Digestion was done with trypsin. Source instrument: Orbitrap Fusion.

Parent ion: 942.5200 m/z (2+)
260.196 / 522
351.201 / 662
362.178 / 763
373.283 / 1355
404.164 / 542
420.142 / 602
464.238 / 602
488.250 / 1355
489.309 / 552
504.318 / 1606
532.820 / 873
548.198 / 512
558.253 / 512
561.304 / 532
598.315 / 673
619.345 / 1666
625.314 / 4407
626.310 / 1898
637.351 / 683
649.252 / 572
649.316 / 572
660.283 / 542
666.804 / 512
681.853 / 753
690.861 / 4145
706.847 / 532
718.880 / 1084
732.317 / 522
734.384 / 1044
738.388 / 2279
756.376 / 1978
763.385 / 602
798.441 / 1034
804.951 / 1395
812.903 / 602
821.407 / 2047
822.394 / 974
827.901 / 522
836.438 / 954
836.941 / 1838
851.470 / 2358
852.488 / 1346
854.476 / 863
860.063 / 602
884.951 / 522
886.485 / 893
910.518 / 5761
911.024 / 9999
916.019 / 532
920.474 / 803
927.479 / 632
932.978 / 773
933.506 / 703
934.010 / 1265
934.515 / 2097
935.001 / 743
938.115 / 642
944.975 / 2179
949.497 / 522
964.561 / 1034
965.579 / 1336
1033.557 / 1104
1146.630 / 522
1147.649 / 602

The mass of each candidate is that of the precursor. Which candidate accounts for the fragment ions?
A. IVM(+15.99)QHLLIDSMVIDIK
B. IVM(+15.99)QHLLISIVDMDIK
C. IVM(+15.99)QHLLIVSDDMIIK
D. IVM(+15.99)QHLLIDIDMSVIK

Answer: C
Matches (b and y ions) = 10 for A, 10 for B, 17 for C and 11 for D.

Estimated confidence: 0.99
Marked peaks: 260.196 (y2 +IK), 373.283 (y3 +I), 504.318 (y4 +M), 619.345 (y5 +D), 734.384 (y6 +D), 821.407 (y7 +S), 920.474 (y8 +V), 1033.557 (y9 +I), 1146.630 (y10 +L), 836.438 (y14^2+), 488.250 (b4), 625.314 (b5 +H), 738.388 (b6 +L), 851.470 (b7 +L), 964.561 (b8 +I), 690.861 (b12^2+), 756.376 (b13^2+ +M), 681.853 (b12-H2O^2+), 910.518 (precursor-CH4SO^2+), 933.506 (precursor-H2O^2+), 934.010 (precursor-NH3^2+), 836.941 (y14^2+ M+1), 911.024 (precursor-CH4SO^2+ M+1), 934.515 (precursor-NH3^2+ M+1)